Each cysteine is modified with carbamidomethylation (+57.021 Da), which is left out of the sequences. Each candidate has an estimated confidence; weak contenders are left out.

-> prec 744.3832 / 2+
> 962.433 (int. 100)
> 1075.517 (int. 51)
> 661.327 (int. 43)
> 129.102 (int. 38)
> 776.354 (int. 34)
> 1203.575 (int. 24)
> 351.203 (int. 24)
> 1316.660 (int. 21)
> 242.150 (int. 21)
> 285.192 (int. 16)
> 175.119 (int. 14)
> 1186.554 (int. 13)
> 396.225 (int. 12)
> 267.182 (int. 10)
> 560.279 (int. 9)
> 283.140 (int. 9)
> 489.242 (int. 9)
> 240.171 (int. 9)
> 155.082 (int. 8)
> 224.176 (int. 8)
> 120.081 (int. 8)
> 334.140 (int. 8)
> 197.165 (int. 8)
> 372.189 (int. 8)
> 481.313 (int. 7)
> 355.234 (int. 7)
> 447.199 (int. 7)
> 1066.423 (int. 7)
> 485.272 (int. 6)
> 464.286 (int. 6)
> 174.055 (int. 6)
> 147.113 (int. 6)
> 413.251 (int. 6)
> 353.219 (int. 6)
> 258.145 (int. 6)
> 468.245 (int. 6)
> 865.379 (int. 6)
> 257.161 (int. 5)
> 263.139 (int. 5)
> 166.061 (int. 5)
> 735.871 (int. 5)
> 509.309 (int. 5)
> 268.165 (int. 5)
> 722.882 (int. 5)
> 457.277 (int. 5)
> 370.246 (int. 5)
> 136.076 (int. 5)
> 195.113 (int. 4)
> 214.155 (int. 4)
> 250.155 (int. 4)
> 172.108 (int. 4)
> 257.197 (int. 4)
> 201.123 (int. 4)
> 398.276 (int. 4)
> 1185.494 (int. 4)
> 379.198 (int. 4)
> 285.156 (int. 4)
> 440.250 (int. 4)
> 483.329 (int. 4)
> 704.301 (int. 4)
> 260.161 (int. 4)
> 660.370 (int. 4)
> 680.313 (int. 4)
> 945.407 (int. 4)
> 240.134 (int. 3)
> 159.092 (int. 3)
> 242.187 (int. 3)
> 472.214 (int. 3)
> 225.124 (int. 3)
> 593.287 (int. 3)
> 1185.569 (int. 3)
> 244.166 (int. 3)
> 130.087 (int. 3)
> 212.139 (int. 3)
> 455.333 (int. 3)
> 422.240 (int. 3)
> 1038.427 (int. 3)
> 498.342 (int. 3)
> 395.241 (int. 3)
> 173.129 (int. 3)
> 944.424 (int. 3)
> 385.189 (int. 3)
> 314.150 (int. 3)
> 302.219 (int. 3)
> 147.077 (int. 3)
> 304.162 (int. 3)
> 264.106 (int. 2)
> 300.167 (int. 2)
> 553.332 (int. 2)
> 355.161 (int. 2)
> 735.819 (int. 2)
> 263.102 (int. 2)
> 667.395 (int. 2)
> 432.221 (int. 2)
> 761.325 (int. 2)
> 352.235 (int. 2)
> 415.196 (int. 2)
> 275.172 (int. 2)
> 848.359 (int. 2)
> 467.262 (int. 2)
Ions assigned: 159.092 imm W; 172.108 b1; 175.119 y1; 214.155 int(LQ-CO); 242.150 int(LQ); 257.197 a2; 267.182 b2-H2O; 268.165 b2-NH3; 285.192 b2; 304.162 y2; 355.234 int(LQI); 395.241 b3-H2O; 396.225 b3-NH3; 413.251 b3; 415.196 y3-NH3; 432.221 y3; 472.214 y4-NH3; 489.242 y4; 509.309 b4-NH3; 560.279 y5; 593.287 y10-H2O++; 661.327 y6; 735.871 precursor-NH3++; 776.354 y7; 944.424 y8-H2O; 945.407 y8-NH3; 962.433 y8; 1075.517 y9; 1185.569 y10-H2O; 1186.554 y10-NH3; 1203.575 y10; 1316.660 y11
Suggested sequence: (+43.01)-KLQIWDTAGQER
Conf.: 55%
Runners-up: (+43.01)-KLQLWDTAGQER (20%); (+43.01)-KIQLWDTAGQER (20%)
Mass alone cannot separate the I and L versions.

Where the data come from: Origin (species): Homo sapiens. Recorded for this sample: clinical group: histologically normal; time: adult; material: natural killer cells; extract: basic reversed-phase peptide fractionation; method: basic reversed-phase fractionation, LTQ Orbitrap Elite; fraction: 07. The method of fragmentation was HCD.